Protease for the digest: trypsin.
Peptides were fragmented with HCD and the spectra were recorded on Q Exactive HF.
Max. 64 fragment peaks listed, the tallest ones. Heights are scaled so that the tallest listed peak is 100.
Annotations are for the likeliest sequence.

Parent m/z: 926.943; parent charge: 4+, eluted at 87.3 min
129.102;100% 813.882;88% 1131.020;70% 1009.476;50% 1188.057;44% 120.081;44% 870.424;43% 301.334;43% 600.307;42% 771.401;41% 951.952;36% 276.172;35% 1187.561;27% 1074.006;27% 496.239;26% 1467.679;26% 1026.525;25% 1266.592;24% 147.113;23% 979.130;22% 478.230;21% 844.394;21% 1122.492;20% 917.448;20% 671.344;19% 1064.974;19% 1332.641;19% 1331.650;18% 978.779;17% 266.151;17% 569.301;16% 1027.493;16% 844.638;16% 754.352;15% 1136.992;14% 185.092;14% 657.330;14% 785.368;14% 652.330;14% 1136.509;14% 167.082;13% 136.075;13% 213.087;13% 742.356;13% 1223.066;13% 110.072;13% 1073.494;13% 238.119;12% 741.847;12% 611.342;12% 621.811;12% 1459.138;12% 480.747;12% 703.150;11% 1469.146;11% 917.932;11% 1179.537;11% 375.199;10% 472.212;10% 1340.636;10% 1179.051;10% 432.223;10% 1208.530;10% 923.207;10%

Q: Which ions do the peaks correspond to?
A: 147.113 = y1 +K, 375.199 = y3 +NN, 432.223 = y4 +G, 600.307 = y6 +PA, 671.344 = y7 +A, 741.847 = y14(2+), 785.368 = y15(2+) +S, 813.882 = y16(2+) +G, 870.424 = y17(2+) +I, 951.952 = y18(2+) +Y, 1009.476 = y19(2+) +D, 1074.006 = y20(2+) +E, 1131.020 = y21(2+) +N, 754.352 = y21(3+), 1187.561 = y22(2+) +L, 1223.066 = y23(2+) +A, 1266.592 = y24(2+) +S, 1467.679 = y28(2+), 978.779 = y28(3+), 276.172 = b2 +FK, 771.401 = b7, 1026.525 = b10 +PSA, 1331.650 = b13 +FSA, 129.102 = y1-H2O, 1064.974 = y20-H2O(2+), 1122.492 = y21-NH3(2+), 1179.051 = y22-NH3(2+), 621.811 = b12-H2O(2+), 657.330 = b13-H2O(2+), 167.082 = internal PS-H2O, 185.092 = internal PS, 213.087 = internal PD, 496.239 = internal PDPSV, 110.072 = imm. H, 120.081 = imm. F, 136.075 = imm. Y, 742.356 = y14(2+) M+1, 1188.057 = y22(2+) M+1, 1332.641 = b13 M+1

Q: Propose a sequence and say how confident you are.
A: FKPDPSVPSAFSALNEDYIGSGWSRGHMAPAGNNK (99%)

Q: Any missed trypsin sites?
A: The enzyme failed to cut after R25, giving a count of 1.

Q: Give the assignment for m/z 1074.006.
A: The signal at m/z 1074.006 is annotated y20(2+): the last 20 residues (EDYIGSGWSRGHMAPAGNNK), charge 2+.

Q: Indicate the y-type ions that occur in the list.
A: y1, y3, y4, y6, y7, y14, y15, y16, y17, y18, y19, y20, y21, y22, y23, y24 and y28.

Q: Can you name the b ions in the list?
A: b2, b7, b10 and b13.